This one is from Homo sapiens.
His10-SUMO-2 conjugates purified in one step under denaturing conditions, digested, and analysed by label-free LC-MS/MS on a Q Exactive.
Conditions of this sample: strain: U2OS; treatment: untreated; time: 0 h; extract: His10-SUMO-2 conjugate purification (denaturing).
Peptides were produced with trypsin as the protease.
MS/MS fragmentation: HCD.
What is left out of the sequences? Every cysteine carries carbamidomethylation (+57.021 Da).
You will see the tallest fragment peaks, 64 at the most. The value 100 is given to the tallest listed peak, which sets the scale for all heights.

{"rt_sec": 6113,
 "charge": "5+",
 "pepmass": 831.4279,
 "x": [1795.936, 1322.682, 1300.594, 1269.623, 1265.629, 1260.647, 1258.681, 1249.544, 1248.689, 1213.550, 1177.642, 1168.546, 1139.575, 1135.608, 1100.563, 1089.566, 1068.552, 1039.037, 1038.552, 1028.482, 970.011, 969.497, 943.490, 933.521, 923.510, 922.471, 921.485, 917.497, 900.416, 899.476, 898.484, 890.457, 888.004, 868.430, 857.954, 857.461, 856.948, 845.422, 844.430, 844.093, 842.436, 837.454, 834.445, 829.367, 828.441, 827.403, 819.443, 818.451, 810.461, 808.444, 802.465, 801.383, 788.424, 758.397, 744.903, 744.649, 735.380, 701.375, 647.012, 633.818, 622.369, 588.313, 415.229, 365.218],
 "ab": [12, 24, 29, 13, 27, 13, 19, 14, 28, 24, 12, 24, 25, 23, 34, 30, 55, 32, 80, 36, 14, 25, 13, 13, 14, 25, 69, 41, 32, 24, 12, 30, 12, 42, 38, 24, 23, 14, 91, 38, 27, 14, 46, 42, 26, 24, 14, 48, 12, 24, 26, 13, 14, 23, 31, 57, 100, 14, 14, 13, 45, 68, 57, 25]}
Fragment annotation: 588.313 = y5+, 735.380 = y6+, 834.445 = y7+, 844.093 = b22+++, 844.430 = b22+++ isotope, 856.948 = b15++, 868.430 = y15-NH3++, 921.485 = y8+, 969.497 = b17++, 1068.552 = y9+, 1100.563 = b19++, 1139.575 = y10+, 1265.629 = b22++
Top candidate: VRFACHSASLTVRNLPQYVSNELLEEAFSVFGQVER [90%]
Mass error: +4.3 ppm; Matched intensity: 33%; Protein: Non-POU domain-containing octamer-binding protein (NONO, Q15233); Protein's organism: Homo sapiens; Neutral mass: 4152.103 Da